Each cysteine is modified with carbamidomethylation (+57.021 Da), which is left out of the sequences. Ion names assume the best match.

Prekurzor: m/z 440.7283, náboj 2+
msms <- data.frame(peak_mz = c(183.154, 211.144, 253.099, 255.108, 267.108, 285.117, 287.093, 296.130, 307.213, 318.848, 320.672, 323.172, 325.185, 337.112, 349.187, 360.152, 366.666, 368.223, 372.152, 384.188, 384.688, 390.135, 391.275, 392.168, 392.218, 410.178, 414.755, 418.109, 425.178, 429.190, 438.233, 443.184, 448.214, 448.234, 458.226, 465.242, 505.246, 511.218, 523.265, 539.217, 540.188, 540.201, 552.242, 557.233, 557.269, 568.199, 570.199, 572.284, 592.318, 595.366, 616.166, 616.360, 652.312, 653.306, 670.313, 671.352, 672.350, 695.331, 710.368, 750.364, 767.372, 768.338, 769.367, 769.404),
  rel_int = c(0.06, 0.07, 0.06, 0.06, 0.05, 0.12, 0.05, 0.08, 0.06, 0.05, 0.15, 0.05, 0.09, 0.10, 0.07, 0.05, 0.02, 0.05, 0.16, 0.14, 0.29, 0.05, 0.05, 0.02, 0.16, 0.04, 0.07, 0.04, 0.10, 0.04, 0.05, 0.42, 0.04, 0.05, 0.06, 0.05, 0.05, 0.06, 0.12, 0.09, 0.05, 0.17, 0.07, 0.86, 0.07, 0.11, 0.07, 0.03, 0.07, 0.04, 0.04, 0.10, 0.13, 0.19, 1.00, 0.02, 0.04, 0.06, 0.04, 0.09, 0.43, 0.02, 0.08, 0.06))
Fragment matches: b2 (211.14); y2-18 (267.11); y2 (285.12); int. PLN (325.19); y3 (372.15); y7(2+) (384.19); int. NASH (410.18); y4-18 (425.18); y4 (443.18); y5-18 (539.22); y5-17 (540.20); y5 (557.23); y6-18 (652.31); y6 (670.31); y7 (767.37)
Interpretation: LPLNASHE (high)
Modified residues: none
Bonds covered: 6 of 7
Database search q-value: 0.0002
From protein: Probable cytosol aminopeptidase (pepA, A0A0H3C759)
Position in protein: 445-452
Organism: Caulobacter vibrioides
Specificity: one end was not made by the enzyme

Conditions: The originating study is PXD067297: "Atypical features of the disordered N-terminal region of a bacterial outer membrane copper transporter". Sample source (organism): Caulobacter vibrioides NA1000. Conditions of this sample: strain: NA1000; medium: PYE. Protein cleavage by trypsin. Run on timsTOF Pro.